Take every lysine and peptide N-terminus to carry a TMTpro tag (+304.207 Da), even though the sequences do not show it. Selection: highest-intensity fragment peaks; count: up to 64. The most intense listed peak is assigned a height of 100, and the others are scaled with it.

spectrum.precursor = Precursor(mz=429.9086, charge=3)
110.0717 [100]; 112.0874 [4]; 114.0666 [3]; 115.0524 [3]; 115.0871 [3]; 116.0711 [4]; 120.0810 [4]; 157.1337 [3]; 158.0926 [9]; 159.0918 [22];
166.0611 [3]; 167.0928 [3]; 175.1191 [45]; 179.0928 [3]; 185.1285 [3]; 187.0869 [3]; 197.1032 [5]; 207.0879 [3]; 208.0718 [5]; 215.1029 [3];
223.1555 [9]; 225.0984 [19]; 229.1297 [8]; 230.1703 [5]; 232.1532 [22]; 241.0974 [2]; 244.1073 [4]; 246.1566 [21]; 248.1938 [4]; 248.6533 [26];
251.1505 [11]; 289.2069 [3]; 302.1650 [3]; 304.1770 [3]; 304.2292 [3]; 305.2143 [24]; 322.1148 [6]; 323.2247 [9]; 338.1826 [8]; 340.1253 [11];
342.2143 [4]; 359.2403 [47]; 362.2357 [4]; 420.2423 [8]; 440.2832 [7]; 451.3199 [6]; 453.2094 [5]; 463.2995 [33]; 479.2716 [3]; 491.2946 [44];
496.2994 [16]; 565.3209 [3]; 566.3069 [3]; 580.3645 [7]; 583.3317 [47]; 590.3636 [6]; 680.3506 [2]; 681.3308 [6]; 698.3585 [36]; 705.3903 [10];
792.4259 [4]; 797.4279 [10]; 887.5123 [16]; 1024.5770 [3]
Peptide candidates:
1. WVN[Deamidated]SHLAR, 99%
Chemical formula: C52[13C]7H91N15[15N]2O15
Calculated mass: 1286.7056 Da
Error: -1.3 ppm
Bonds covered: 7 of 7
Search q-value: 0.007
Peak identities: y1 175.1191 | y2 246.1566 | y3 359.2403 | y4 496.2994 | y4^2 248.6533 | y5 583.3317 | y6 698.3585 | y7 797.4279 | b1 491.2946 | b2 590.3636 | b3 705.3903 | b4 792.4259 | y1-NH3 158.0926 | y2-NH3 229.1297 | y3-NH3 342.2143 | y4-NH3 479.2716 | y5-H2O 565.3209 | y5-NH3 566.3069 | y6-H2O 680.3506 | y6-NH3 681.3308 | a1 463.2995 | internal LA-CO 157.1337 | internal LA 185.1285 | internal SH-CO 197.1032 | internal SH-H2O 207.0879 | internal VN[Deamidated] 215.1029 | internal HL-CO 223.1555 | internal SH 225.0984 | internal HL 251.1505 | internal N[Deamidated]SH-H2O 322.1148 | internal SHL 338.1826 | internal N[Deamidated]SH 340.1253 | internal N[Deamidated]SHL 453.2094 | Imm-H 110.0717 | Imm-R-NH3 112.0874 | Imm-W 159.0918 | intact tag 305.2143

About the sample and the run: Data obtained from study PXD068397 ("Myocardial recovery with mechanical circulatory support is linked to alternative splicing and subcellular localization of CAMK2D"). The biological material was derived from Homo sapiens. Protein cleavage by trypsin. The peptides were measured on Q Exactive HF-X. Fragments with a clear isotope pattern were recalculated as singly charged ions.